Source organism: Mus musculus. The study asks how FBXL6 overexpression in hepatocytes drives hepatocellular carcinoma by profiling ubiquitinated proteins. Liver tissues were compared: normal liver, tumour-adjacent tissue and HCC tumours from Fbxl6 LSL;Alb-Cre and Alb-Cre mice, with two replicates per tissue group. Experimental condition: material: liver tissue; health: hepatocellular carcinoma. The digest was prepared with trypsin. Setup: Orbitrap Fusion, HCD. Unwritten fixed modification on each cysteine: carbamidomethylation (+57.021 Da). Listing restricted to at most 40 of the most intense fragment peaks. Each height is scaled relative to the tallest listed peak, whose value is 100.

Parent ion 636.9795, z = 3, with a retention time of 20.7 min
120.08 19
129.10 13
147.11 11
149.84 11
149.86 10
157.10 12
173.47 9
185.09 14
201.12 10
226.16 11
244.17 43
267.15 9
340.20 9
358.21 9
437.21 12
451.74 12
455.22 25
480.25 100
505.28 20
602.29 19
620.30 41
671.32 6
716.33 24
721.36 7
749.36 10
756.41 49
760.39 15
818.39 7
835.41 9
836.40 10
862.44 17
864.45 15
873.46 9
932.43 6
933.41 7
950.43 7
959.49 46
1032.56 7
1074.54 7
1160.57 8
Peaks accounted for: 147.11 (y1 +K); 244.17 (y2 +P); 358.21 (y3 +N); 505.28 (y4 +F); 620.30 (y5 +D); 862.44 (y6 +K(+114.04)); 959.49 (y7 +P); 480.25 (y7++); 1160.57 (y9 +SN); 455.22 (b3 +DPK(+114.04)); 602.29 (b4 +F); 749.36 (b5 +F); 836.40 (b6 +S); 950.43 (b7 +N); 129.10 (y1-H2O); 226.16 (y2-H2O); 340.20 (y3-H2O); 437.21 (b3-H2O); 818.39 (b6-H2O); 933.41 (b7-NH3); 185.09 (a2); 716.33 (int PK(+114.04)DFN); 835.41 (int PK(+114.04)FFSN); 120.08 (imm F)
First choice: DPK(+114.04)FFSNPK(+114.04)DFNPK, probability 80%; alternatively something else, probability 20%